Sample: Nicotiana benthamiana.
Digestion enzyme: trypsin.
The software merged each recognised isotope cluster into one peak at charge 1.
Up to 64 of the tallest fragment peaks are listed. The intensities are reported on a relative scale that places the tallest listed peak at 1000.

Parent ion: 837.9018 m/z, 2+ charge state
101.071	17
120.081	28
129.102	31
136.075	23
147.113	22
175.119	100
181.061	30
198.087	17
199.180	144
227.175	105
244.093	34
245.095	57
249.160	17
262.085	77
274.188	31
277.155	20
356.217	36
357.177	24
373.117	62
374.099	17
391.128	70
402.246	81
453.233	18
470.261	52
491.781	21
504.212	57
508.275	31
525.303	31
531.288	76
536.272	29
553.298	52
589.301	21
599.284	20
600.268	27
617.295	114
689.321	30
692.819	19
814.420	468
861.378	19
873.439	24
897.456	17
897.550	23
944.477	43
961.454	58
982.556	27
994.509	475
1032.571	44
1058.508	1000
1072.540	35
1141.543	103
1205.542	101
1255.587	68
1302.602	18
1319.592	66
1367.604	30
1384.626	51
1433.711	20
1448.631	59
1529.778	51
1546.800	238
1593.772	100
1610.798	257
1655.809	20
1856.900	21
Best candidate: LLENM[Oxidation]PM[Oxidation]PWEQVR
Certainty: 0.99
Alternatives: none close
Mods: oxidation on M5 and oxidation on M7
Monoisotopic mass: 1673.7905 Da
Mass error: -0.9 ppm
Assignments: 101.07 is imm(Q), 175.12 is y1, 199.18 is a2, 227.18 is b2, 244.09 is EN internal, 245.10 is M[Oxidation]P internal, 262.09 is NM[Oxidation] internal, 274.19 is y2, 356.22 is b3, 357.18 is LEN internal, 373.12 is ENM[Oxidation]-H2O internal, 391.13 is ENM[Oxidation] internal, 402.25 is y3, 453.23 is b4-NH3, 470.26 is b4, 504.21 is LENM[Oxidation] internal, 531.29 is y4, 553.30 is b5-CH4SO, 589.30 is a5, 599.28 is b5-H2O, 600.27 is b5-NH3, 617.30 is b5, 814.42 is y6, 861.38 is b7, 897.46 is y7-CH4SO, 961.45 is y7, 994.51 is y8-CH4SO, 1058.51 is y8, 1141.54 is y9-CH4SO, 1205.54 is y9, 1255.59 is y10-CH4SO, 1319.59 is y10, 1384.63 is y11-CH4SO, 1448.63 is y11